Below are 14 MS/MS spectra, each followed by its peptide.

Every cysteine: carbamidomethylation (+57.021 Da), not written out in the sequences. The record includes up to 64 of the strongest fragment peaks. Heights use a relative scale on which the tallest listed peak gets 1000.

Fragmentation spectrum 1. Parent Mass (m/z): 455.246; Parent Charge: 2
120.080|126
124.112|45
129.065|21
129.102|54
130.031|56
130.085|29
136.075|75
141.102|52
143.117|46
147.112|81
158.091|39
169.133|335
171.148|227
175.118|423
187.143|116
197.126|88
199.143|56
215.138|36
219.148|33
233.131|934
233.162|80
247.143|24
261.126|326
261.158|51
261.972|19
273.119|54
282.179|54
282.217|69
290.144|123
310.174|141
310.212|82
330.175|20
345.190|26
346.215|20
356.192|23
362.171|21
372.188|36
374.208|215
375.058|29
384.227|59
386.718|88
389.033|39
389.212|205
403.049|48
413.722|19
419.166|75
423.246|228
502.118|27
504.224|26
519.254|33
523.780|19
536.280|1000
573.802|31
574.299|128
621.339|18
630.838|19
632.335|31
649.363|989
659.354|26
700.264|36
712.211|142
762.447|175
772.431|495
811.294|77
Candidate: M(+15.99)LIFVDR
How sure: very high, 99%
PTMs: oxidation on M1
Chemical formula: C41H68N10O11S
Calculated monoisotopic mass: 908.4790 Da
Order not fixed by the main ion series: none
Peak assignments: 120.080 (immonium F); 158.091 (y1-NH3); 175.118 (y1); 197.126 (b2-CH4SO); 219.148 (internal FV-CO); 233.131 (a2); 233.162 (internal IF-CO); 247.143 (internal FV); 261.126 (b2); 261.158 (internal IF); 273.119 (y2-NH3); 290.144 (y2); 310.212 (b3-CH4SO); 346.215 (a3); 362.171 (internal FVD); 372.188 (y3-NH3); 374.208 (b3); 389.212 (y3); 423.246 (precursor-CH4SO++); 519.254 (y4-NH3); 536.280 (y4); 632.335 (y5-NH3); 649.363 (y5); 762.447 (y6)

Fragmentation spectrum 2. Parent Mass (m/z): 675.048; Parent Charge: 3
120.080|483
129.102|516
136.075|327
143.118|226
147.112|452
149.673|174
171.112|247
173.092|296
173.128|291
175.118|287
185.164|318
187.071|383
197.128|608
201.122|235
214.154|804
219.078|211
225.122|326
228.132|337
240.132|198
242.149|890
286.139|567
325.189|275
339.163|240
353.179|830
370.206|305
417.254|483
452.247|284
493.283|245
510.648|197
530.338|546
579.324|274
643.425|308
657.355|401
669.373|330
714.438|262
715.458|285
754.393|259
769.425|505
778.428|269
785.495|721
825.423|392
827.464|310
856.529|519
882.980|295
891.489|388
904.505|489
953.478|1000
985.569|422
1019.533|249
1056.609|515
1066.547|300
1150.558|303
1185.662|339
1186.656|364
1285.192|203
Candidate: QLQVQIQEAEAAALLGGKR
How sure: very high, 99%
PTMs: none
Chemical formula: C87H151N27O28
Calculated monoisotopic mass: 2022.1222 Da
Order not fixed by the main ion series: Q1-L2, V4-I6, G16-K18
Peak assignments: 143.118 (internal LG-CO); 171.112 (internal LG); 175.118 (y1); 214.154 (a2); 225.122 (b2-NH3); 228.132 (internal QV); 242.149 (b2); 353.179 (b3-NH3); 370.206 (b3); 417.254 (y4); 452.247 (b4-NH3); 493.283 (y10++); 530.338 (y5); 579.324 (b5-H2O); 643.425 (y6); 657.355 (y13++); 669.373 (precursor-NH3+++); 769.425 (y15-NH3++); 785.495 (y8); 827.464 (y16++); 856.529 (y9); 882.980 (y17-NH3++); 891.489 (y17++); 985.569 (y10); 1056.609 (y11); 1150.558 (b10-NH3); 1185.662 (y12); 1186.656 (y12 M+1)

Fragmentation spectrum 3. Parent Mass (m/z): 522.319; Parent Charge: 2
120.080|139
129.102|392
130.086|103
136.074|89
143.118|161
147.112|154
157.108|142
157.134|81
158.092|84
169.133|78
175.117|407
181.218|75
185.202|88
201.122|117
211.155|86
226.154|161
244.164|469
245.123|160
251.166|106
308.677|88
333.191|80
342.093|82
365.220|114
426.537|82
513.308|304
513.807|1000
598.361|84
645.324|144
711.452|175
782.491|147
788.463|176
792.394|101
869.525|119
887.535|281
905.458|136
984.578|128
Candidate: RVAAISLASR
How sure: very high, 99%
PTMs: none
Chemical formula: C44H82N16O13
Calculated monoisotopic mass: 1042.6247 Da
Order not fixed by the main ion series: A3-S6
Peak assignments: 157.108 (y1-H2O); 158.092 (y1-NH3); 175.117 (y1); 201.122 (internal IS); 245.123 (y2-NH3); 333.191 (y3); 513.308 (precursor-H2O++); 513.807 (precursor-NH3++); 598.361 (b6); 711.452 (b7); 782.491 (b8); 788.463 (y8); 869.525 (b9); 887.535 (y9)

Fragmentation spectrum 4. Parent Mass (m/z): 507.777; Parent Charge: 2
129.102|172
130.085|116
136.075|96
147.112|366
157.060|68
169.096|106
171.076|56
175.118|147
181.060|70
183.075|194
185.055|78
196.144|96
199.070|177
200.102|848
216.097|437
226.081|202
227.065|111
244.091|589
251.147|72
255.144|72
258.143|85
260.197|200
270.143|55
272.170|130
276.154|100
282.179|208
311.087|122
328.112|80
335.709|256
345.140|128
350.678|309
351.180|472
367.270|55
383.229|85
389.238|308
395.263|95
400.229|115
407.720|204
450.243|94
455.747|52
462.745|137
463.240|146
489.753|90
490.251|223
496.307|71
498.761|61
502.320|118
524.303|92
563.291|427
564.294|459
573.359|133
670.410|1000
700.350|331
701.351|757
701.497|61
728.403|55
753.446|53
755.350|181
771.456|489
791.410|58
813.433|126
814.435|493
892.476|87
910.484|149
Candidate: NETPAILEK
How sure: very high, 99%
PTMs: none
Chemical formula: C44H75N11O16
Calculated monoisotopic mass: 1013.5393 Da
Order not fixed by the main ion series: N1-E2
Peak assignments: 129.102 (y1-H2O); 130.085 (y1-NH3); 147.112 (y1); 216.097 (a2); 226.081 (b2-H2O); 227.065 (b2-NH3); 244.091 (b2); 258.143 (y2-H2O); 270.143 (internal TPA); 276.154 (y2); 282.179 (internal PAI); 328.112 (b3-NH3); 335.709 (y6++); 345.140 (b3); 383.229 (internal TPAI); 389.238 (y3); 395.263 (internal PAIL); 502.320 (y4); 524.303 (internal PAILE); 573.359 (y5); 670.410 (y6); 753.446 (y7-H2O); 771.456 (y7)

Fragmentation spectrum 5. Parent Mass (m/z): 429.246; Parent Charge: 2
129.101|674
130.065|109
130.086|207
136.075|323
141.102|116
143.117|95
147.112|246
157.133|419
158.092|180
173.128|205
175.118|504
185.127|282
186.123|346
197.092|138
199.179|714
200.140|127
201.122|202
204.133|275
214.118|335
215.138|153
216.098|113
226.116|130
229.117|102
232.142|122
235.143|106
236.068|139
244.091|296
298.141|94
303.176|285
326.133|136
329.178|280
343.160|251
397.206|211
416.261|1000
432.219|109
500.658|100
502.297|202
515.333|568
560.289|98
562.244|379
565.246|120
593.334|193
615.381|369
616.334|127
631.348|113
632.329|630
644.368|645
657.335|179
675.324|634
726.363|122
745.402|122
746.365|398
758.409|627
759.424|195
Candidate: VNEVIAGR
How sure: very high, 99%
PTMs: none
Chemical formula: C36H64N12O12
Calculated monoisotopic mass: 856.4767 Da
Order not fixed by the main ion series: none
Peak assignments: 158.092 (y1-NH3); 175.118 (y1); 186.123 (a2); 197.092 (b2-NH3); 214.118 (b2); 232.142 (y2); 303.176 (y3); 326.133 (b3-NH3); 343.160 (b3); 416.261 (y4); 515.333 (y5); 644.368 (y6); 758.409 (y7)

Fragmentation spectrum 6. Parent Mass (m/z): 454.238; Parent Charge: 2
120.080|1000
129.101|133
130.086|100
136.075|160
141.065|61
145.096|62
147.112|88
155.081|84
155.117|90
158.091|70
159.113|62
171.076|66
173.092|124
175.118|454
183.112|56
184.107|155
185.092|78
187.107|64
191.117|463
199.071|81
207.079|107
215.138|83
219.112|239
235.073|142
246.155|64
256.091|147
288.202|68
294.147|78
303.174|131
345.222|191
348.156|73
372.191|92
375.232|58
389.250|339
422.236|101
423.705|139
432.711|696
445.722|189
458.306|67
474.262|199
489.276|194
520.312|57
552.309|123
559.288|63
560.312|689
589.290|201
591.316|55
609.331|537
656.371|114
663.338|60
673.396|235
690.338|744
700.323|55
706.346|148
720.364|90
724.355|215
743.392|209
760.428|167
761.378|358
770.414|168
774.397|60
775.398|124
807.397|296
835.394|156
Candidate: M(+15.99)SIANSIR
How sure: very high, 99%
PTMs: oxidation on M1
Chemical formula: C36H66N12O13S
Calculated monoisotopic mass: 906.4593 Da
Order not fixed by the main ion series: none
Peak assignments: 158.091 (y1-NH3); 171.076 (b2-CH4SO); 175.118 (y1); 207.079 (a2); 235.073 (b2); 288.202 (y2); 348.156 (b3); 375.232 (y3); 422.236 (precursor-CH4SO++); 445.722 (precursor-NH3++); 489.276 (y4); 560.312 (y5); 656.371 (y6-NH3); 673.396 (y6); 760.428 (y7)

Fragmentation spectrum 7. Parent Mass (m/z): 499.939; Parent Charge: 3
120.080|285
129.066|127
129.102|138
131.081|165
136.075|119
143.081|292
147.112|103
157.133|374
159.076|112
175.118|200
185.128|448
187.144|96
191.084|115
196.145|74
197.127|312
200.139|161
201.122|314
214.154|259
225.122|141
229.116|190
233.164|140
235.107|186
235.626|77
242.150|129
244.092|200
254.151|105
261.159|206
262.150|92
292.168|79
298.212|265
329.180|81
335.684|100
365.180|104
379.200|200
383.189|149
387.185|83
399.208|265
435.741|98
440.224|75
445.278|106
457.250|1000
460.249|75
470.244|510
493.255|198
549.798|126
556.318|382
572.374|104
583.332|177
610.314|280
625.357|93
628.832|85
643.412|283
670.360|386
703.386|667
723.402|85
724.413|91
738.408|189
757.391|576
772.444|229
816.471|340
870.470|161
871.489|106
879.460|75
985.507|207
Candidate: QLGTIDLSSIAHSR
How sure: very high, 99%
PTMs: none
Chemical formula: C63H108N20O22
Calculated monoisotopic mass: 1496.7947 Da
Order not fixed by the main ion series: G3-T4
Peak assignments: 175.118 (y1); 214.154 (a2); 225.122 (b2-NH3); 235.626 (y4++); 242.150 (b2); 262.150 (y2); 292.168 (y5++); 335.684 (y6++); 379.200 (y7++); 383.189 (b4-NH3); 387.185 (internal GTID); 399.208 (y3); 435.741 (y8++); 457.250 (y13+++); 470.244 (y4); 493.255 (y9++); 549.798 (y10++); 583.332 (y5); 610.314 (b6-H2O); 628.832 (y12++); 670.360 (y6); 723.402 (b7-H2O); 757.391 (y7); 870.470 (y8); 985.507 (y9)

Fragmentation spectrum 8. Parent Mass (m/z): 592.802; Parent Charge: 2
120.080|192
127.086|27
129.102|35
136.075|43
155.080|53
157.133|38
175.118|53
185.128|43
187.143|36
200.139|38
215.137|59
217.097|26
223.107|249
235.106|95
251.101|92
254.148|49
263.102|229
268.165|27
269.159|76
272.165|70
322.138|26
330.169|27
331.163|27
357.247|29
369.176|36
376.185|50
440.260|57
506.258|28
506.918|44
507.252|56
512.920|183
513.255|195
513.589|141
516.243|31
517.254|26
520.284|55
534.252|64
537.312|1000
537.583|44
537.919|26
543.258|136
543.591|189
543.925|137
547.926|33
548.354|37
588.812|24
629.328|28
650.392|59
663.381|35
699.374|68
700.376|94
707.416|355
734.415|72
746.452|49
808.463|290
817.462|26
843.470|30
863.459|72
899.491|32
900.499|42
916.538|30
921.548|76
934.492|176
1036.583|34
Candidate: SYAEADILFR
How sure: very high, 99%
PTMs: none
Chemical formula: C54H81N13O17
Calculated monoisotopic mass: 1183.5873 Da
Order not fixed by the main ion series: S1-Y2, I7-F9
Peak assignments: 120.080 (immonium F); 136.075 (immonium Y); 175.118 (y1); 223.107 (a2); 251.101 (b2); 322.138 (b3); 548.354 (y4); 663.381 (y5); 734.415 (y6); 863.459 (y7); 934.492 (y8)

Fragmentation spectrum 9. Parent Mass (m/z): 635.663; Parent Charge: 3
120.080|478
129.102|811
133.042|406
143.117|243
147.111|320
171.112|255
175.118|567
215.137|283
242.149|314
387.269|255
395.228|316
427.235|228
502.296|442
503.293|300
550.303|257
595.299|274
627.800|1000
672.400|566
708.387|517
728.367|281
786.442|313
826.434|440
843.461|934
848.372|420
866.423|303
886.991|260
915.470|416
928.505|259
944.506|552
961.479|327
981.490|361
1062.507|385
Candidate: KLEETSCLTGNGLDVLR
How sure: very high, 99%
PTMs: only the fixed ones
Chemical formula: C79H137N23O29S
Calculated monoisotopic mass: 1903.9673 Da
Order not fixed by the main ion series: K1-C7, G12-L13, V15-L16
Peak assignments: 133.042 (immonium C(cam)); 175.118 (y1); 387.269 (y3); 502.296 (y4); 672.400 (y6); 786.442 (y7); 826.434 (y8-NH3); 843.461 (y8); 848.372 (b7); 944.506 (y9); 1062.507 (b9)

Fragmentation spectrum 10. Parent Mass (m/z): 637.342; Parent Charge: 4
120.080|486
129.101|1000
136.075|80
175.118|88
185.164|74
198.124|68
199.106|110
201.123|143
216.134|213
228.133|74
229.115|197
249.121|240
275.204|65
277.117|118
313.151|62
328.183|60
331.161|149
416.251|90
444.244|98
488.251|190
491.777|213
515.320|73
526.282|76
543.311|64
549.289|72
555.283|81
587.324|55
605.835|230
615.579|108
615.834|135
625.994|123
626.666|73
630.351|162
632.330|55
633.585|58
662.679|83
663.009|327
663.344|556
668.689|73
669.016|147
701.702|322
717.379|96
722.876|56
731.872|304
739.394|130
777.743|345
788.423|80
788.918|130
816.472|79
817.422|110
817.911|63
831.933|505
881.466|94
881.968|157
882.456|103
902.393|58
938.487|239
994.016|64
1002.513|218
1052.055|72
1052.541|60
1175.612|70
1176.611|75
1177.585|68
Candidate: SKDIVQNVSLHDLDIANARPQGR
How sure: very high, 99%
PTMs: none
Chemical formula: C107H180N36O36
Calculated monoisotopic mass: 2545.3361 Da
Order not fixed by the main ion series: I15-G22
Peak assignments: 175.118 (y1); 198.124 (b2-H2O); 199.106 (b2-NH3); 201.123 (internal SL); 216.134 (b2); 228.133 (internal VQ); 229.115 (internal DI); 313.151 (b3-H2O); 328.183 (y9+++); 331.161 (b3); 416.251 (a4); 444.244 (b4); 488.251 (y13+++); 491.777 (y9++); 526.282 (b5-NH3); 543.311 (b5); 549.289 (y10++); 605.835 (y11++); 615.579 (y22++++); 615.834 (y22++++ M+1); 625.994 (y17+++); 663.344 (y12++); 668.689 (y18+++); 701.702 (y19+++); 722.876 (y13-H2O++); 731.872 (y13++); 739.394 (y20+++); 777.743 (y21+++); 788.423 (y14++); 788.918 (y14++ M+1); 831.933 (y15++); 881.466 (y16++); 881.968 (y16++ M+1); 938.487 (y17++); 994.016 (y18-NH3++); 1002.513 (y18++); 1052.055 (y19++); 1177.585 (b22-H2O++)

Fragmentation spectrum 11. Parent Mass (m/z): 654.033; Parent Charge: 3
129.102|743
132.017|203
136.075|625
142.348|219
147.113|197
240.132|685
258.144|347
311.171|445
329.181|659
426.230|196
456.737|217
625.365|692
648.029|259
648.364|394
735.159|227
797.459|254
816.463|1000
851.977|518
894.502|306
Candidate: EKAPAEKPSKPTAPPGVQK
How sure: high, 90%
PTMs: none
Chemical formula: C87H146N24O27
Calculated monoisotopic mass: 1959.0789 Da
Order not fixed by the main ion series: E1-K2, A5-K10, T12-A13, P14-Q18
Peak assignments: 129.102 (y1-H2O); 147.113 (y1); 240.132 (b2-H2O); 258.144 (b2); 311.171 (b3-H2O); 329.181 (b3); 426.230 (b4); 625.365 (y6); 648.029 (precursor-H2O+++); 648.364 (precursor-NH3+++); 797.459 (y8); 816.463 (y16++); 851.977 (y17++); 894.502 (y9)

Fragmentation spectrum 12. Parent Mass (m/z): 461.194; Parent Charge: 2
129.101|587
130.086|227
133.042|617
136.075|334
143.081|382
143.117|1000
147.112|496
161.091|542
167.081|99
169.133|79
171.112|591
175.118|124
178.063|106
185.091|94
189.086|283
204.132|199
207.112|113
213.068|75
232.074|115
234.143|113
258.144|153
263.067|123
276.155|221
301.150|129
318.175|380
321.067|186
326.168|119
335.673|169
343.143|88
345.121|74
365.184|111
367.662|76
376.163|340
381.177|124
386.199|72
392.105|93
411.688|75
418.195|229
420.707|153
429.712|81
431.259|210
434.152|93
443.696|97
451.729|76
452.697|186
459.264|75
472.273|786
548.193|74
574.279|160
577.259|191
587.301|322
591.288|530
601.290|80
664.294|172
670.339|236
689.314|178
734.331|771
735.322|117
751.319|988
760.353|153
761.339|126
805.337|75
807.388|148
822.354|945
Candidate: CPSPDMSK
How sure: high, 90%
PTMs: only the fixed ones
Chemical formula: C36H60N10O14S2
Calculated monoisotopic mass: 920.3732 Da
Order not fixed by the main ion series: P4-D5
Peak assignments: 129.101 (y1-H2O); 130.086 (y1-NH3); 133.042 (a1); 147.112 (y1); 234.143 (y2); 345.121 (b3); 365.184 (y3); 381.177 (y7++); 577.259 (y5); 664.294 (y6); 761.339 (y7)

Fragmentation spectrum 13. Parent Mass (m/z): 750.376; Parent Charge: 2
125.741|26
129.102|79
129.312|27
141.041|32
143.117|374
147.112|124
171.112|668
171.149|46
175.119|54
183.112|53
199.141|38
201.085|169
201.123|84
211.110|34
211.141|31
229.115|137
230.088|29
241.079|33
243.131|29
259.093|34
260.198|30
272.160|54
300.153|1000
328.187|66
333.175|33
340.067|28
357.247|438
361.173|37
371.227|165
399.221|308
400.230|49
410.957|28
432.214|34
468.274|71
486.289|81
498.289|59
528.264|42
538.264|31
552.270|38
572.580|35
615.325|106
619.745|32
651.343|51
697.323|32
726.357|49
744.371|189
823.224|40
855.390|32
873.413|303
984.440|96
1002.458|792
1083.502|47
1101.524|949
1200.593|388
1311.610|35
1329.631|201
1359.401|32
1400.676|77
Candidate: VAEVVEEEEEPIK
How sure: very high, 99%
PTMs: none
Chemical formula: C65H106N14O26
Calculated monoisotopic mass: 1498.7403 Da
Order not fixed by the main ion series: none
Peak assignments: 129.102 (y1-H2O); 143.117 (a2); 147.112 (y1); 171.112 (b2); 171.149 (internal VV-CO); 199.141 (internal VV); 201.085 (internal AE); 201.123 (internal EV-CO); 211.141 (internal PI); 229.115 (internal EV); 241.079 (internal EE-H2O); 259.093 (internal EE); 260.198 (y2); 272.160 (a3); 300.153 (b3); 328.187 (internal EVV); 357.247 (y3); 371.227 (a4); 399.221 (b4); 468.274 (y4-H2O); 486.289 (y4); 498.289 (b5); 615.325 (y5); 726.357 (y6-H2O); 744.371 (y6); 873.413 (y7); 984.440 (y8-H2O); 1002.458 (y8); 1101.524 (y9); 1200.593 (y10); 1329.631 (y11); 1400.676 (y12)

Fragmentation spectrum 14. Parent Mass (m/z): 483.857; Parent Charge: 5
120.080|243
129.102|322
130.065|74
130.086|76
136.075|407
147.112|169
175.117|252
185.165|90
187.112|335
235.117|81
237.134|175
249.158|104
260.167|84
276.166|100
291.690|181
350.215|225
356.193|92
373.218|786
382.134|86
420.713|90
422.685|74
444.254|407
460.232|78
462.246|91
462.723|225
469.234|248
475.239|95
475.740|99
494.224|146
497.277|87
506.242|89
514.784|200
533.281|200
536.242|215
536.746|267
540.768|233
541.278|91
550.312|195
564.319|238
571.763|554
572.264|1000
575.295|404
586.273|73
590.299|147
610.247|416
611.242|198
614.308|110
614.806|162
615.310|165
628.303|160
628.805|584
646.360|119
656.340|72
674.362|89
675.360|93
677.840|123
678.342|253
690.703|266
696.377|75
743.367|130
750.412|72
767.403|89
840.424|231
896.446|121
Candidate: IVHFIGAQKPWNSPPSDSGLHK
How sure: high, 90%
PTMs: none
Chemical formula: C111H167N31O30
Calculated monoisotopic mass: 2414.2495 Da
Order not fixed by the main ion series: I1-H3, I5-N12, D17-H21
Peak assignments: 120.080 (immonium F); 129.102 (y1-H2O); 130.086 (y1-NH3); 147.112 (y1); 185.165 (a2); 350.215 (b3); 420.713 (y8++); 460.232 (y9-H2O++); 469.234 (y9++); 497.277 (b4); 656.340 (y6); 696.377 (b12++); 743.367 (y7); 840.424 (y8)

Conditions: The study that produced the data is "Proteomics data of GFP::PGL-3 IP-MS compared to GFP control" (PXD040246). The sample comes from Caenorhabditis elegans. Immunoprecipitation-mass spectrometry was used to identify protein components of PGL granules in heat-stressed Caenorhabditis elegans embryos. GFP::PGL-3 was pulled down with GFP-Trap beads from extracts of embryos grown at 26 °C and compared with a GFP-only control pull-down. Experimental condition: material: embryos; treatment: heat stress (26 °C); extract: GFP-Trap immunoprecipitation. Proteins were digested with trypsin. The peptide ions were fragmented by HCD; the mass spectrometer was Orbitrap Exploris 480.